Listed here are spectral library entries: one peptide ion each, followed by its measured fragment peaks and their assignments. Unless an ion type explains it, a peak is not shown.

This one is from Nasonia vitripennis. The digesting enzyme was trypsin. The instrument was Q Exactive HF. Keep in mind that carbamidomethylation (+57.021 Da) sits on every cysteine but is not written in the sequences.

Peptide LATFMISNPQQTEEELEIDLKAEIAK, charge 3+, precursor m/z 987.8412
```text
[221.13,99] = internal TF-CO
[226.12,149] = internal PQ
[249.12,114] = internal TF
[268.16,150] = b3-H2O
[286.18,145] = b3
[354.18,139] = internal PQQ
[531.31,133] = y5
[546.27,106] = b5-H2O
[564.28,172] = b5
[772.50,109] = y7
[887.52,206] = y8
[1000.61,160] = y9
[1033.53,108] = y18-H2O++
[1042.54,999] = y18++
[1099.56,199] = y19++
[1129.65,169] = y10
[1143.08,298] = y20++
[1199.63,222] = y21++
[1242.74,122] = y11
[1371.77,115] = y12
[1500.81,148] = y13
[1629.86,122] = y14
[1730.91,162] = y15
```
Reliability: 0.99